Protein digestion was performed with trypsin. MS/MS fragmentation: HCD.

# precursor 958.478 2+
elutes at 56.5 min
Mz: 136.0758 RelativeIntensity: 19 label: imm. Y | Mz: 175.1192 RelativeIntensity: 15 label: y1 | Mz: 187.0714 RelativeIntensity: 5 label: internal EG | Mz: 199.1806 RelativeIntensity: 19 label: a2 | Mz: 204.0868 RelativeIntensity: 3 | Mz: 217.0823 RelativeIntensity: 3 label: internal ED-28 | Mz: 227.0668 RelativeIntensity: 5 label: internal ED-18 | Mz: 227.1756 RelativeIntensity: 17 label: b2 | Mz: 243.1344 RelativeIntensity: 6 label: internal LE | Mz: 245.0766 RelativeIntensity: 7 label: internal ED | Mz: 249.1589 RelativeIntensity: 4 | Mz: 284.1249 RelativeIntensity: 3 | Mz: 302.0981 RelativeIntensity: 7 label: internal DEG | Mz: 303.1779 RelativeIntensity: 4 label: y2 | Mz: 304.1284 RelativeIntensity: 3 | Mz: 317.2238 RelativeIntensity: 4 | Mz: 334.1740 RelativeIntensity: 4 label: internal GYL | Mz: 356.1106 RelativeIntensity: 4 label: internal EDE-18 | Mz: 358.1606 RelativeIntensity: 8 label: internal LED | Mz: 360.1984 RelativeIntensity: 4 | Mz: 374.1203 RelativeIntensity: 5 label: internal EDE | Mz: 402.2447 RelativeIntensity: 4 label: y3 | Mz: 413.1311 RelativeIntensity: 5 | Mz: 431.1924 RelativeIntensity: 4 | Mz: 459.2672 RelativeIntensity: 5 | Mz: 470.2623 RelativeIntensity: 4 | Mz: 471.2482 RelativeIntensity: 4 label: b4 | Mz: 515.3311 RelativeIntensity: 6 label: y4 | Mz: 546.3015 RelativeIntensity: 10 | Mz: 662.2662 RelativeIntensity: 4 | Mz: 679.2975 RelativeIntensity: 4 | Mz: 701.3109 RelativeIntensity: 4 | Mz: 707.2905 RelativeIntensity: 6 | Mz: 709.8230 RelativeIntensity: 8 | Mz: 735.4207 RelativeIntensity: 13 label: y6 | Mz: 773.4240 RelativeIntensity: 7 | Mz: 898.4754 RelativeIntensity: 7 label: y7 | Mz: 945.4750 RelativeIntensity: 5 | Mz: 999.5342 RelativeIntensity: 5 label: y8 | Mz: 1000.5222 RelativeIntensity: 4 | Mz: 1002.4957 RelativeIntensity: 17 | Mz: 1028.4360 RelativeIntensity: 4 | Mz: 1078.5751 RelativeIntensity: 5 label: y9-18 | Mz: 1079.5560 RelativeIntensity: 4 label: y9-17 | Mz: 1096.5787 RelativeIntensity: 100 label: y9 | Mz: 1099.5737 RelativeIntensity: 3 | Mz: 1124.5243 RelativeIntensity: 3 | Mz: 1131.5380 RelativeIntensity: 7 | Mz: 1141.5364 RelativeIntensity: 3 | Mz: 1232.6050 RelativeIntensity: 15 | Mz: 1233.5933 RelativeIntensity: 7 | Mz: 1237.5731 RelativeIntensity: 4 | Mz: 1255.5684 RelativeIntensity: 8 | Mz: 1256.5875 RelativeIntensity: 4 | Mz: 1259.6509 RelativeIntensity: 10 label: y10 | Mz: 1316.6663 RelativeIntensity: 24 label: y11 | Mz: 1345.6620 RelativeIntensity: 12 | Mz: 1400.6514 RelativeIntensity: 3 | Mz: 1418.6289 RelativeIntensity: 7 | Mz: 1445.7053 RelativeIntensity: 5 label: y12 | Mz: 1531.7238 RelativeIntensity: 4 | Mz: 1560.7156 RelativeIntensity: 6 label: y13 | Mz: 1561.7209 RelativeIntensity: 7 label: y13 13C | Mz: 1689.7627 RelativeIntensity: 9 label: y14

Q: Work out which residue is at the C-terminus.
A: Arginine, R.

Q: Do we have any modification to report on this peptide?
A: None to report.

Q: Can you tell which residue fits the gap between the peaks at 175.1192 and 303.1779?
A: The spacing comes out at 128.0587. That corresponds to glutamine (Q), residue mass 128.0586.

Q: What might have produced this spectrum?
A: LLEDEGYPTYGYLVQR
Conf.: 99%
Alternatives: none in contention

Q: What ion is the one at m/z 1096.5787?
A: m/z 1096.5787 is y9: the last 9 residues (PTYGYLVQR), charge 1+.

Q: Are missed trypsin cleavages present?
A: There are none.